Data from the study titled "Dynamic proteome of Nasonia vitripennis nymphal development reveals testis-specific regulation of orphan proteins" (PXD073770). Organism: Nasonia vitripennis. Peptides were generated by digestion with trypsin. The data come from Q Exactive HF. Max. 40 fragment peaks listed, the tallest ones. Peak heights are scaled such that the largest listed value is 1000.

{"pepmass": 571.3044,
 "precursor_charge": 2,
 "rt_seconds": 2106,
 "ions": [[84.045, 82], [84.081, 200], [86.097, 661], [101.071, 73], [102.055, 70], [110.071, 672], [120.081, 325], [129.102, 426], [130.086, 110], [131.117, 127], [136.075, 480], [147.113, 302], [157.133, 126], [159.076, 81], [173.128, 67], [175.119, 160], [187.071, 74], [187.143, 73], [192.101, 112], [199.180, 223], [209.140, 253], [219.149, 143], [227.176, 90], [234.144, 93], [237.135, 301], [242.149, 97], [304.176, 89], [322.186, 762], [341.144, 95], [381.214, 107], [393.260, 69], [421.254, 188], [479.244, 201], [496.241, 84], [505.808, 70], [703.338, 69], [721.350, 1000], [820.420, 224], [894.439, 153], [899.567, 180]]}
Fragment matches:
m/z 147.113: y1
m/z 234.144: y2
m/z 381.214: y3
m/z 496.241: y4
m/z 721.350: y6
m/z 820.420: y7
m/z 479.244: y8 2+
m/z 322.186: b3
m/z 421.254: b4
m/z 129.102: y1-H2O
m/z 130.086: y1-NH3
m/z 703.338: y6-H2O
m/z 304.176: b3-H2O
m/z 157.133: a2
m/z 393.260: a4
m/z 209.140: internal HV-CO
m/z 237.135: internal HV
m/z 341.144: internal PQD
m/z 84.045: imm. Q-NH3
m/z 84.081: imm. K-NH3
m/z 86.097: imm. L/I
m/z 101.071: imm. Q
m/z 110.071: imm. H
m/z 120.081: imm. F
Putative peptide: ALHVPQDFSK
P(correct): 0.99
Mods: none
Elemental formula: C52H80N14O15
Calculated monoisotopic mass: 1140.5928 Da
Precursor mass error: +1.3 ppm
Share of listed intensity explained: 75%
Cleavages seen: 7 of 9
Protein: Serpin domain-containing protein (A0A7M6UNT5)
Position in protein: 97-106
Organism: Nasonia vitripennis
Measured neutral mass: 1140.594 Da
Order not fixed by the main ion series: A1-L2, P5-Q6